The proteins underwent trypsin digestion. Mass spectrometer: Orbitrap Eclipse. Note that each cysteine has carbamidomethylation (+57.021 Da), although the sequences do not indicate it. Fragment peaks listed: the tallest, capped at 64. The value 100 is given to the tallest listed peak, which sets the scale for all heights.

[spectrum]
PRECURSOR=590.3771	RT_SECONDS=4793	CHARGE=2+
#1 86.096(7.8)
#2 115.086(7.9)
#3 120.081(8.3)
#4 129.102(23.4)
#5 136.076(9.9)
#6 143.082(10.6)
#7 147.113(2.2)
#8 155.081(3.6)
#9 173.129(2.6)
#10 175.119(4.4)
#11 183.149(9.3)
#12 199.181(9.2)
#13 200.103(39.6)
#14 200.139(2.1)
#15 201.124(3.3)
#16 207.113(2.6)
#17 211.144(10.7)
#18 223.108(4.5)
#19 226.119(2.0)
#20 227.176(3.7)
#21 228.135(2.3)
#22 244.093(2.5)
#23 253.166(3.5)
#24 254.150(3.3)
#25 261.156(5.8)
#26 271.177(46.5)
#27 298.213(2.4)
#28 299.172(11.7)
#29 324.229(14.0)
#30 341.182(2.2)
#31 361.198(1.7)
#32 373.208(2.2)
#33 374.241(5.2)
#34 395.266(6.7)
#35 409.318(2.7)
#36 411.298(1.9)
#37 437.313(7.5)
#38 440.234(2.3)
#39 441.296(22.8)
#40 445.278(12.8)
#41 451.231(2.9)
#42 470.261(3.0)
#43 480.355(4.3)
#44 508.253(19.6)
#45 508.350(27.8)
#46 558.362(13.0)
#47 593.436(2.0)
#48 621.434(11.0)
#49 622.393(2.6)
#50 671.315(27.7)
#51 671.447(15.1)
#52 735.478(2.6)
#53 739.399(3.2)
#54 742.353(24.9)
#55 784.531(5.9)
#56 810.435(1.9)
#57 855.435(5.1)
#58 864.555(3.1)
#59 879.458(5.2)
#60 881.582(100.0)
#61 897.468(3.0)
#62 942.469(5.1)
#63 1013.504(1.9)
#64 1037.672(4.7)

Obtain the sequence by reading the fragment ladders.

Given a precursor m/z of 590.3771 and a charge of 2+, the neutral mass equals 1178.740 Da.

In the y series, reading runs from the C-terminus and begins at water plus a proton (19.018):
y1 147.113: +128.095 = K
y2 261.156: +114.043 = N
y3 374.241: +113.085 = L/I
y4 445.278: +71.037 = A
y5 558.362: +113.084 = L/I
y6 671.447: +113.085 = L/I
y7 784.531: +113.084 = L/I
y8 881.582: +97.051 = P
y(n) 1037.672: +156.090 = a gap consistent with R, or G + V
Step from the last y ion to MH+: 142.07 = perhaps A + A

The b ions, taken from the N-terminus, build up from a proton (1.007):
b2 143.082: +142.075 = perhaps A + A
b3 200.103: +57.021 = G
b4 299.172: +99.069 = V
b(n) 622.393: +323.221 = a gap that this step does not resolve
b(n) 735.478: +113.085 = L/I

Combined: <gap 142.075>GVPLLLALNK. These steps give only the mass of each gap. Read L as L or I.

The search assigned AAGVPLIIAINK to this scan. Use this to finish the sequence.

142.075 Da is AA, whose residues add up to 142.074.
Peptide mass: 1178.739 Da (calculated).

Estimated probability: 0.99
Fragment matches: 86.096 (imm L/I), 115.086 (a2+), 129.102 (y1-H2O+), 143.082 (b2+), 147.113 (y1+), 183.149 (int(PL-CO)), 199.181 (int(LI-CO)), 200.103 (b3+), 200.139 (int(IN-CO)), 211.144 (int(PL)), 227.176 (int(LI)), 228.135 (int(IN)), 254.150 (int(GVP)), 261.156 (y2+), 271.177 (a4+), 298.213 (int(IIA)), 299.172 (b4+), 324.229 (int(PLI)), 374.241 (y3+), 411.298 (int(LIIA)), 437.313 (int(PLII)), 441.296 (y8++), 445.278 (y4+), 508.350 (int(PLIIA)), 558.362 (y5+), 621.434 (int(PLIIAI)), 622.393 (b7+), 671.447 (y6+), 735.478 (b8+), 784.531 (y7+), 864.555 (y8-NH3+), 881.582 (y8+), 1037.672 (y10+)